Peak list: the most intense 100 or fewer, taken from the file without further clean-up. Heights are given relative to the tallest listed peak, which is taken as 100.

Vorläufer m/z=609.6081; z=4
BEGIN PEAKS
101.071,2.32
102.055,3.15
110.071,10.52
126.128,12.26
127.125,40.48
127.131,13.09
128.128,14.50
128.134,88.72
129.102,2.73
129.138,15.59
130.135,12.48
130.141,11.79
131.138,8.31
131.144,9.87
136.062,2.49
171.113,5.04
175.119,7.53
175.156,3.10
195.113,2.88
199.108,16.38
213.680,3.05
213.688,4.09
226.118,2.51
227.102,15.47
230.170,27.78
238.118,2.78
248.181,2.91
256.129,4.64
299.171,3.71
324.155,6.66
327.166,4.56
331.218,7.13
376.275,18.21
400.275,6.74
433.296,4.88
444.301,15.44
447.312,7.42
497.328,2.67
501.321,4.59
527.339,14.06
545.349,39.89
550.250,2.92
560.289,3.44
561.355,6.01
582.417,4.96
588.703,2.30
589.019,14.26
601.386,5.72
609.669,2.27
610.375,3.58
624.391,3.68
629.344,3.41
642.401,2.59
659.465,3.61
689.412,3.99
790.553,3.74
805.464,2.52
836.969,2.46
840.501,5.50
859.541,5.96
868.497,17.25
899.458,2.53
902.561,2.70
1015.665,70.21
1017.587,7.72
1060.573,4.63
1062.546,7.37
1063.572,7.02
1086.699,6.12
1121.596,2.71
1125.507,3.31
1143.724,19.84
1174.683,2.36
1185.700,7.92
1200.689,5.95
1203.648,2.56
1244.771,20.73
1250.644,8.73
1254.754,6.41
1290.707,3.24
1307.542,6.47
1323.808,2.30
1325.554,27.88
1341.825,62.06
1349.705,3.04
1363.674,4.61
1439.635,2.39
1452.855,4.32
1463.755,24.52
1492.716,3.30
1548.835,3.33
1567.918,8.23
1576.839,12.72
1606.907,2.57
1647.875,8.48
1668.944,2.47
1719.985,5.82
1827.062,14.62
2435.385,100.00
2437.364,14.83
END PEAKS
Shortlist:
#1 [TMT6plex]-TITPPEPEPTGAPQK[TMT6plex]GK[TMT6plex] - firm
Modifications: a TMT 6/10/11-plex tag on the N-terminus, a TMT 6/10/11-plex tag on K15 and a TMT 6/10/11-plex tag on K17
Formula: C101[13C]12H186N23[15N]3O32
Share of listed intensity explained: 56%
Cleavages seen: 13 of 16
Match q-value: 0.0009
Residues the ladder does not order: P5-E6, P7-E8, P13-Q14
Peak assignments: 128.13 -> reporter ion, 1015.67 -> y5, 1341.83 -> y9, 127.13 -> reporter ion, 545.35 -> b3, 230.17 -> intact tag, 1244.77 -> y8, 1143.72 -> y7, 376.28 -> y1, 868.50 -> b6, 129.14 -> reporter ion, 444.30 -> b2, 128.13 -> reporter ion, 527.34 -> b3-H2O, 127.13 -> reporter ion, 130.14 -> reporter ion, 126.13 -> reporter ion, 130.14 -> reporter ion, 131.14 -> reporter ion, 131.14 -> reporter ion, 1567.92 -> y11, 331.22 -> b1, 324.16 -> int. PPE, 1086.70 -> y6, 840.50 -> a6, 433.30 -> y2, 256.13 -> int. PTG, 327.17 -> int. PTGA, 1452.86 -> y10-H2O, 790.55 -> y3, 624.39 -> b4-H2O, 102.06 -> imm E, 1349.71 -> b11, 550.25 -> int. PPEPE, 238.12 -> int. PTG-H2O, 642.40 -> b4, 226.12 -> int. GAP, 101.07 -> imm Q, 1323.81 -> y9-H2O

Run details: The sample derives from Homo sapiens. Experimental condition: material: esophageal biopsy; multiplexed: Barrett's esophagus, paired adjacent normal and non-Barrett's control biopsies. The protease used was trypsin. Acquisition was done on Q Exactive HF-X. Multiply charged fragments may be listed at their singly charged m/z, since the data were charge-deconvoluted.